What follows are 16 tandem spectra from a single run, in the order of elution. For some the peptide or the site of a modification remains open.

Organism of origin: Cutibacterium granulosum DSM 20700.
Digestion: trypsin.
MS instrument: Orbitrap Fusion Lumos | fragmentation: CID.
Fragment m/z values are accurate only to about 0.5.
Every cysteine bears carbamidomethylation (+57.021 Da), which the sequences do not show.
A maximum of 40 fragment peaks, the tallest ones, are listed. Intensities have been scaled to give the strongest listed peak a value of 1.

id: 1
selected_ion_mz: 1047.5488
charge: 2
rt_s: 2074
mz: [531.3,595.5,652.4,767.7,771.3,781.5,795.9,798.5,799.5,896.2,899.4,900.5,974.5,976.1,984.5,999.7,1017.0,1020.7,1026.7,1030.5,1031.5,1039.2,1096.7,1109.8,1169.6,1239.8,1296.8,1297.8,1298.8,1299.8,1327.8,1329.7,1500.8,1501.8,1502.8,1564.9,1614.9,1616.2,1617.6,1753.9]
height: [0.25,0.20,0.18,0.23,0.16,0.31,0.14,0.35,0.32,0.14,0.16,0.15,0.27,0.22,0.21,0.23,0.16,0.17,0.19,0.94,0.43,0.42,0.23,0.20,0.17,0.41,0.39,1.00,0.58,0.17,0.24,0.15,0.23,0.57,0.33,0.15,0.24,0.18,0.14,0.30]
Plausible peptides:
1. LHTELGFPTVTMHVNNRK | strong, 90%
Error: -0.5 ppm
Order taken from the database: L1-L5, G6-F7, P8-V10, T11-M12, H13-V14, N15-R17
Peak identities:
m/z 1296.8: y11+
m/z 798.5: b7+
m/z 974.5: b17++
m/z 531.3: y4+
m/z 1327.8: b12+
m/z 1500.8: y13+
m/z 999.7: y8+
m/z 767.7: y6+

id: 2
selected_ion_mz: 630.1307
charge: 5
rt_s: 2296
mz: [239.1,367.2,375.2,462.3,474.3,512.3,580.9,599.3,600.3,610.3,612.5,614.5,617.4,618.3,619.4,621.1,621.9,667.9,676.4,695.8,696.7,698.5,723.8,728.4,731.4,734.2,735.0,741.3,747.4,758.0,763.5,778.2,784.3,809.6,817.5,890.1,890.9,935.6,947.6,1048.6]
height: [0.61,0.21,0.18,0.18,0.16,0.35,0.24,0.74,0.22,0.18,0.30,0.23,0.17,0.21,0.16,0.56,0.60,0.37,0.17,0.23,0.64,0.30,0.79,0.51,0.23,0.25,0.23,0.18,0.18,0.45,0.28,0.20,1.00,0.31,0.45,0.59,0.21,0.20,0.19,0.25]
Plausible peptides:
1. THQLPDALAIM(+15.99)AEHRPPSTPVAVVSHAER | very strong, 99%
Error: +2.5 ppm
Order taken from the database: T1-H2, P5-A7, M11-E13, H14-R15, P16-A22, A27-R29
Peak identities:
m/z 784.3: b22+++
m/z 723.8: y14++
m/z 599.3: y5+
m/z 696.7: y19+++
m/z 239.1: b2+
m/z 890.1: y25+++
m/z 758.0: y21+++
m/z 817.5: b23+++
m/z 512.3: y4+
m/z 698.5: y6+
m/z 763.5: b7+
m/z 734.2: y20+++
m/z 580.9: y16+++
m/z 600.3: y5+ iso1
m/z 367.2: b3+
m/z 947.6: b9+
m/z 462.3: b4-H2O+
m/z 375.2: y3+
m/z 474.3: b9++

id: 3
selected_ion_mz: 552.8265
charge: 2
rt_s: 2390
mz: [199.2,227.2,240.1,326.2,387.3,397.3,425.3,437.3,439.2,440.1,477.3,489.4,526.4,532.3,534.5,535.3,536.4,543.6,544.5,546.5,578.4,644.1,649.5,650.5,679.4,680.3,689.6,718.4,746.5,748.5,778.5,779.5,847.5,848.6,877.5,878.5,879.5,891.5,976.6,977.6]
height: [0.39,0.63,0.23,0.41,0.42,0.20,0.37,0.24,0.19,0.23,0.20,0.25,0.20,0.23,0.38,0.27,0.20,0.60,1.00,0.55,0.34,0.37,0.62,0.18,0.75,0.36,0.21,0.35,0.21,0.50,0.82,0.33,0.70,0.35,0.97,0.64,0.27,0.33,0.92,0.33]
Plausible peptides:
1. KEVVFDVLR | strong, 95%
Error: +4.1 ppm
Species: Cutibacterium granulosum
Order taken from the database: F5-D6, V7-R9
Peak identities:
m/z 976.6: y8+
m/z 847.5: y7+
m/z 649.5: y5+
m/z 543.6: p-H2O++
m/z 748.5: y6+
m/z 387.3: y3+
m/z 848.6: y7+ iso1
m/z 718.4: b6+
m/z 977.6: y8+ iso1
m/z 240.1: b2-H2O+
m/z 439.2: b4-NH3+
m/z 650.5: y5+ iso1

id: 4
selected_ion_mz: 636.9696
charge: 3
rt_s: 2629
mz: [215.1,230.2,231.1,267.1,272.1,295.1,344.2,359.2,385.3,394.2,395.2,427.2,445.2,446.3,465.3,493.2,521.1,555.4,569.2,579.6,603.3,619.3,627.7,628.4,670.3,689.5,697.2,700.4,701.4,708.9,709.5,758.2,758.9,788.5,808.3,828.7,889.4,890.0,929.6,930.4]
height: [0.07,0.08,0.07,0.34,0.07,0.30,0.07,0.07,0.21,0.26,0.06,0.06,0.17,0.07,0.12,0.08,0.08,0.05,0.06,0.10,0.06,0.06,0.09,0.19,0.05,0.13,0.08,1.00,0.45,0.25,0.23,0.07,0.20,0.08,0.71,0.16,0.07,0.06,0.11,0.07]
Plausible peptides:
1. MYVVPAEFASSTDQAHR | moderate, 80%
Peak identities:
m/z 808.3: y15++
m/z 267.1: a2+
m/z 295.1: b2+
m/z 394.2: b3+
m/z 708.9: y13++
m/z 465.3: a4+
m/z 493.2: b4+
m/z 889.4: y16++
m/z 758.2: y14++
m/z 395.2: b3+ iso1

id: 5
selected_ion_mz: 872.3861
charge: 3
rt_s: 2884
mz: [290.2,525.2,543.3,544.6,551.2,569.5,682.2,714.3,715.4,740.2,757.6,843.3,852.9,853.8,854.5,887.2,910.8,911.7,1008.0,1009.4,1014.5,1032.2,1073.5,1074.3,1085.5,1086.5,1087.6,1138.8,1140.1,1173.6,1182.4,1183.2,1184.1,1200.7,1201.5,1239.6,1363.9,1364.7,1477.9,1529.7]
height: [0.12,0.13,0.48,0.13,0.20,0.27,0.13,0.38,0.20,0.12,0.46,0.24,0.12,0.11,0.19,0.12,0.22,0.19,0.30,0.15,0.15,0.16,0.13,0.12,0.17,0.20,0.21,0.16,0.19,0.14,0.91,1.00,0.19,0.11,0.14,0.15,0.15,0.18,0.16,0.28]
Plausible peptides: unidentified

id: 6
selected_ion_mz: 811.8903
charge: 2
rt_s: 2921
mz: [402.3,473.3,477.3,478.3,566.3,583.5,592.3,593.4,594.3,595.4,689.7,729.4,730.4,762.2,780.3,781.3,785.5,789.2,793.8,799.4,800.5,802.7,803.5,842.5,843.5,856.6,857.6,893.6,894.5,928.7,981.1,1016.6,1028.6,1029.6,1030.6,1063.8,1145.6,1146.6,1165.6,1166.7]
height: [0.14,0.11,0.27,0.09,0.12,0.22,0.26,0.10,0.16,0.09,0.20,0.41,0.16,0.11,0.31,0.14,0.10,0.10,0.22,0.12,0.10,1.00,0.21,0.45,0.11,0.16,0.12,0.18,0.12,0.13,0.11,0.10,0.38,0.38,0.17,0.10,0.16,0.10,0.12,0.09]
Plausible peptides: no peptide assigned

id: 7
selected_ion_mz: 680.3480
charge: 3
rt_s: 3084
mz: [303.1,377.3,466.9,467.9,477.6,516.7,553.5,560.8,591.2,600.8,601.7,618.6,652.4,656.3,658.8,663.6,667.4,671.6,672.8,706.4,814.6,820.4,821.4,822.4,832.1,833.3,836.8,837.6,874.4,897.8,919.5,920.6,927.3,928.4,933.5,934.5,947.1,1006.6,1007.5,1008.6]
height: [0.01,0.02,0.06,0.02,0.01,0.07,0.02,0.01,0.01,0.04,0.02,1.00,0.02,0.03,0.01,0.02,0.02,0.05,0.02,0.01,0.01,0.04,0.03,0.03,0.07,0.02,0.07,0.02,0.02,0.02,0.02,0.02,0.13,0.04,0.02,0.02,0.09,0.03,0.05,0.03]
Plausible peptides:
1. GASKM(+15.99)SKDIVVEAMAQTTR | strong, 90%
Error: +1.7 ppm
Order taken from the database: G1-V10, V11-Q16, T17-R19
Peak identities:
m/z 947.1: y17-H2O++
m/z 832.1: b16++
m/z 1006.6: y9+

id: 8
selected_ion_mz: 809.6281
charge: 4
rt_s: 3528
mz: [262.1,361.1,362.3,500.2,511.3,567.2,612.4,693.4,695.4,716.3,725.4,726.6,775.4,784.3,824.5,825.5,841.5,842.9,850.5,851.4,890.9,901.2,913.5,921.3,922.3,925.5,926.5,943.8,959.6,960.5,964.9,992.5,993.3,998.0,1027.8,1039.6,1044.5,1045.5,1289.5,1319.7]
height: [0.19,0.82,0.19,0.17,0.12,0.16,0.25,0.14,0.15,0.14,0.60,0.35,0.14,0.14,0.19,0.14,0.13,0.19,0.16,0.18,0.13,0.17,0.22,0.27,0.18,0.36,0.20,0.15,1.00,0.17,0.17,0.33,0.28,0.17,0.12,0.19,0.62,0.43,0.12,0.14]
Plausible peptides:
1. M(+15.99)NVDTDTQYAFSRPVVDHVMTNYSGMLK | strong, 90%
Error: +1.5 ppm
Order taken from the database: M1-N2, D4-S12, R13-V19, T21-Y23, S24-K28
Peak identities:
m/z 361.1: b3+
m/z 1044.5: y9+
m/z 1045.5: y9+ iso1
m/z 992.5: y26+++
m/z 921.3: b8+ or b16++
m/z 913.5: y8+
m/z 362.3: b3+ iso1
m/z 262.1: b2+
m/z 901.2: b23+++
m/z 695.4: b12++
m/z 775.4: b20+++ or b7-H2O+

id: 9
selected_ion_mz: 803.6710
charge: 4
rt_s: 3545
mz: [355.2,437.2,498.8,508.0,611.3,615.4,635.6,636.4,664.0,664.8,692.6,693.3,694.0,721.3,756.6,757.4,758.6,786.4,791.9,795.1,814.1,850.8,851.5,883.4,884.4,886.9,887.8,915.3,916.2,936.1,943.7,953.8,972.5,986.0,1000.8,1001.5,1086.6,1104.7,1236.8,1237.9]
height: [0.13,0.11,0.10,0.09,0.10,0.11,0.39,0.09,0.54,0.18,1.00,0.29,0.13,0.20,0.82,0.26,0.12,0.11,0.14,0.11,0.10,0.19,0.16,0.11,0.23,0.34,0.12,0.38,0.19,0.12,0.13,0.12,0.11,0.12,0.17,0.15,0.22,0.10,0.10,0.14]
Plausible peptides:
1. LVAAPDGTDKPYLVFLQGGPGCESPRPTLR | strong, 90%
Error: +1.7 ppm
Order taken from the database: L1-V2, P5-L13, F15-L16, P20-R30
Peak identities:
m/z 692.6: y13++
m/z 756.6: y14++
m/z 664.0: y12++
m/z 635.6: y11++
m/z 915.3: b17++
m/z 886.9: y16++
m/z 1000.8: y28+++
m/z 355.2: b4+
m/z 943.7: b18++
m/z 936.1: y17++
m/z 972.5: b19++

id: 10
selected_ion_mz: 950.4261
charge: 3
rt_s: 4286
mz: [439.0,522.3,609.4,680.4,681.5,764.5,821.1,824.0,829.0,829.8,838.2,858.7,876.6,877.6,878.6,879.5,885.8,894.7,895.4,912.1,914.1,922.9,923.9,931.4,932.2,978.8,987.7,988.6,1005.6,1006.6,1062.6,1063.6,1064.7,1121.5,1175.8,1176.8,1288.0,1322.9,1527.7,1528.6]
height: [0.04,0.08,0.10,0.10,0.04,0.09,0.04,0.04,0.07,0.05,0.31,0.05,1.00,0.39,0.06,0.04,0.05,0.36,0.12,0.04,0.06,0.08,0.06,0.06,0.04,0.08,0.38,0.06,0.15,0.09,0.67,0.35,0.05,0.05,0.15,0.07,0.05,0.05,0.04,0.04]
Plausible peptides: no peptide assigned

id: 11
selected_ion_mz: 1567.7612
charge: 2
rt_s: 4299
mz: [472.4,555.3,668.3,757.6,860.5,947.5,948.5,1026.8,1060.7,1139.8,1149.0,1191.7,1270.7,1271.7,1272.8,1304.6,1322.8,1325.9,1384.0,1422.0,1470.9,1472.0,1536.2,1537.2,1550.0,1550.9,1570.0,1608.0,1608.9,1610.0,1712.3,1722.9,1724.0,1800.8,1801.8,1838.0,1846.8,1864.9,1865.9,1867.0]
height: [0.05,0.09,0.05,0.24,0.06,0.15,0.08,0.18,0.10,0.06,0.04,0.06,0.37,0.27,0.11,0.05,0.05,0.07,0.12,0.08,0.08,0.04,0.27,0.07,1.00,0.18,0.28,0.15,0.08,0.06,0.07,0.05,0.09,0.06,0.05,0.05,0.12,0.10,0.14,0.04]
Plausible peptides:
1. GVTSIAYETVEM(+15.99)DDHSLPLLSPMSEIAGR | strong, 90%
Error: +4.2 ppm
Species: Cutibacterium granulosum
Order taken from the database: G1-M12, P18-L19, P22-R29
Peak identities:
m/z 1270.7: y12+
m/z 1271.7: y12+ iso1
m/z 1608.0: y15+
m/z 947.5: y9+
m/z 1846.8: b17-H2O+
m/z 1384.0: y13+
m/z 1060.7: y10+
m/z 1864.9: b17+
m/z 1470.9: y14+
m/z 948.5: y9+ iso1
m/z 1608.9: y15+ iso1
m/z 860.5: y8+
m/z 1722.9: y16+
m/z 1838.0: y17+
m/z 1472.0: y14+ iso1

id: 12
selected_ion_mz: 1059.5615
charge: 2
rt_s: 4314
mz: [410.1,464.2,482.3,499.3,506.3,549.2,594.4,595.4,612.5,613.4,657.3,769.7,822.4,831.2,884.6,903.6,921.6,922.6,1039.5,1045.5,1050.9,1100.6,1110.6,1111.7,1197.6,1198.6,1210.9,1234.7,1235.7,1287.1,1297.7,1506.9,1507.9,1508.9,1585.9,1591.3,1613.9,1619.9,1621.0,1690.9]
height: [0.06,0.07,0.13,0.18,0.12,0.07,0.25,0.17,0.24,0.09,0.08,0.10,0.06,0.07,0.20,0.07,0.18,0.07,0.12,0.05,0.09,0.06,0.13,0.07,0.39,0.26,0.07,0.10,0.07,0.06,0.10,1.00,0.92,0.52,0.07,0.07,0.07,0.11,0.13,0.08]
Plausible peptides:
1. NISLAIPLVSAAM(+15.99)DTVTETR | strong, 90%
Error: +2.2 ppm
Species: Cutibacterium granulosum
Order taken from the database: N1-L4, P7-L8, A12-M13, D14-V16, T17-R20
Peak identities:
m/z 1506.9: y14+
m/z 1507.9: y14+ iso1
m/z 1197.6: y11+
m/z 1198.6: y11+ iso1
m/z 594.4: b6-H2O+
m/z 612.5: b6+
m/z 921.6: b9+
m/z 499.3: b5+
m/z 482.3: b5-NH3+
m/z 1621.0: y15+ iso1
m/z 1110.6: y10+
m/z 1039.5: y9+
m/z 506.3: y4+
m/z 1619.9: y15+
m/z 1297.7: b13+
m/z 613.4: b6+ iso1
m/z 1690.9: y16+
m/z 903.6: b9-H2O+
m/z 1111.7: y10+ iso1
m/z 922.6: b9+ iso1
m/z 822.4: b8+

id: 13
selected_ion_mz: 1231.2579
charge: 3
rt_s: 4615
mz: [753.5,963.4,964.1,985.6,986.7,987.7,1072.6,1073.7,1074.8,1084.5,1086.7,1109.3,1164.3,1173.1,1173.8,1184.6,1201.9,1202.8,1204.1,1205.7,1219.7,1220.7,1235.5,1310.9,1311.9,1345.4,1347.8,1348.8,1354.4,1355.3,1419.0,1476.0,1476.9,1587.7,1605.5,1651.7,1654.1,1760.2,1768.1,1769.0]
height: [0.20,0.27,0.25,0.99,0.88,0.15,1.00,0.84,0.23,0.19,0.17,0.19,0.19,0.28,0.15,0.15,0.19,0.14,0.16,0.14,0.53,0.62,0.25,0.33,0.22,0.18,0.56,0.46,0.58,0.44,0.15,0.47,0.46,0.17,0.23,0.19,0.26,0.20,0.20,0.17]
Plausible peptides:
1. DDFFPQADM(+15.99)IAGHSVGEIAAGAGAGAFSPEAAMVLVR | strong, 90%
Error: +2.0 ppm
Species: Cutibacterium granulosum
Order taken from the database: D1-G12, H13-A22, P29-R37
Peak identities:
m/z 1072.6: y10+
m/z 985.6: y9+
m/z 1354.4: b28++
m/z 1347.8: y13+
m/z 1219.7: y11+
m/z 1476.0: y15+
m/z 1476.9: y15+ iso1
m/z 1348.8: y13+ iso1
m/z 1310.9: b27++
m/z 1173.1: b24++
m/z 1201.9: b25++
m/z 1109.3: b22++
m/z 1164.3: b24-H2O++
m/z 1419.0: y14+
m/z 1184.6: y25++

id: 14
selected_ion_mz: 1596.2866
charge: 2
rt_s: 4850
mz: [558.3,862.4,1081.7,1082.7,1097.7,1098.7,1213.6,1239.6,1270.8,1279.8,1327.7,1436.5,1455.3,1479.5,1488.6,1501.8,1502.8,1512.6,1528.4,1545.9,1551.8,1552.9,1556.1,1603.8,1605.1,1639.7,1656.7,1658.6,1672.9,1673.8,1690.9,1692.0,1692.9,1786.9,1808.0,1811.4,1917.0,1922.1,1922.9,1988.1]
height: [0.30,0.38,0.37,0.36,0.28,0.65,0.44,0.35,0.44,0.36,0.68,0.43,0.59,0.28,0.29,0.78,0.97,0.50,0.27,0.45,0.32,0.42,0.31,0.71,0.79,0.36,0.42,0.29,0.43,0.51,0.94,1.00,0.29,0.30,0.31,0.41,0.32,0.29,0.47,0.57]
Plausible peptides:
1. ALMLFDGHIVDDFESPQAETISTALASLEA | weak, 60%
Peak identities:
m/z 1692.0: b15+ iso1
m/z 1690.9: b15+
m/z 1501.8: y15+
m/z 1603.8: b14+
m/z 1327.7: b12+
m/z 862.4: y9+
m/z 1551.8: b29++ or y29-H2O++
m/z 558.3: b5-H2O+
m/z 1097.7: b10+

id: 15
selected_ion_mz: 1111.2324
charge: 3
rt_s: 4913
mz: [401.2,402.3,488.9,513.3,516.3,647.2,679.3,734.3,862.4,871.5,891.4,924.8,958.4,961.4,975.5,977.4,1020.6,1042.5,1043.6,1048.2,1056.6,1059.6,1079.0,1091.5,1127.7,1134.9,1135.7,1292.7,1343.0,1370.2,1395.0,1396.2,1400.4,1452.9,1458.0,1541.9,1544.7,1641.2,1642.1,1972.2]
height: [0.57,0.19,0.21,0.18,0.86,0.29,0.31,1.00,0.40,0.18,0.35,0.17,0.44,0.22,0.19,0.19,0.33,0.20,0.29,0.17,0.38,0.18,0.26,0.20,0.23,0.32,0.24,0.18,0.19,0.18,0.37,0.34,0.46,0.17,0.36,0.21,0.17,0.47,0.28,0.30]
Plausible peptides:
1. IIFLGTPVTDDIANAVMAQLLCLQSMDPER | strong, 90%
Error: +2.7 ppm
Species: Cutibacterium granulosum
Order taken from the database: I1-G5, T6-A15, V16-L20, L21-C22, P28-R30
Peak identities:
m/z 734.3: y6+
m/z 516.3: y4+
m/z 401.2: y3+
m/z 958.4: y8-NH3+
m/z 862.4: y7+
m/z 1395.0: y25++
m/z 647.2: y5+
m/z 1541.9: b15+
m/z 1042.5: b20++
m/z 975.5: y8+
m/z 1343.0: b25++
m/z 402.3: y3+ iso1
m/z 1544.7: y28-NH3++ or y28-H2O++

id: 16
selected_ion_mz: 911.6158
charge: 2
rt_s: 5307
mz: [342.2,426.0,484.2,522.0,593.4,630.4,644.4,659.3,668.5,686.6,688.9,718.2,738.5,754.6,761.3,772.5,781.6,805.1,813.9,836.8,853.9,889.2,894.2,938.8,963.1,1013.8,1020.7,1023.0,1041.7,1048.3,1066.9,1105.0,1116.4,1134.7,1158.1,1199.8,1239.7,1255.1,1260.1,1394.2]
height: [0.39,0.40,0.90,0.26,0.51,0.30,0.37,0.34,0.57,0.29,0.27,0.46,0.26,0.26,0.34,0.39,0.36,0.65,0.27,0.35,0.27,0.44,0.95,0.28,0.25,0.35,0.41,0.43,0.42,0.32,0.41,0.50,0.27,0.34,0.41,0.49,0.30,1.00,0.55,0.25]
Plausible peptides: unidentified